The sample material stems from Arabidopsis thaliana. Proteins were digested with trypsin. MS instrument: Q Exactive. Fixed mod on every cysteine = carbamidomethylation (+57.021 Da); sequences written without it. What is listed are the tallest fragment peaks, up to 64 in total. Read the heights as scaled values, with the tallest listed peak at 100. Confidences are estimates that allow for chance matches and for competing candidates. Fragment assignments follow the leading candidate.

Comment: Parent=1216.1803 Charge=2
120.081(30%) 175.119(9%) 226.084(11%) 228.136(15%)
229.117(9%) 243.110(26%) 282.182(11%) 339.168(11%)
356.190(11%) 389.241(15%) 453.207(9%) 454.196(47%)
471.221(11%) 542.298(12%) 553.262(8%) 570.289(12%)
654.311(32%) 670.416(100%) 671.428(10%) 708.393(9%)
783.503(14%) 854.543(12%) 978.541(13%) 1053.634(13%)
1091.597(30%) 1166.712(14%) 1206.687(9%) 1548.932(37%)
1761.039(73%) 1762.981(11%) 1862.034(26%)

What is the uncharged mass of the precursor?
Result 2430.346 Da; calc: (m/z − 1.00728) × 2.

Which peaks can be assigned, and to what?
226.084 -> b2-NH3, 228.136 -> internal NL, 229.117 -> internal LD, 243.110 -> b2, 282.182 -> internal ALP, 339.168 -> b3-NH3, 356.190 -> b3, 389.241 -> y3, 453.207 -> b4-H2O, 454.196 -> b4-NH3, 471.221 -> b4, 542.298 -> a5, 553.262 -> b5-NH3, 570.289 -> b5, 654.311 -> b6-NH3, 670.416 -> y6, 783.503 -> y7, 854.543 -> y8, 1053.634 -> y10, 1166.712 -> y11, 1548.932 -> y15, 1761.039 -> y17, 1862.034 -> y18

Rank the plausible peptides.
QNLDVTPDPATIIQAALPAILEK
ID confidence: 99%
Next best: nothing close

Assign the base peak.
Peak at m/z 670.416, assigned y6: the last 6 residues (PAILEK), charge 1+.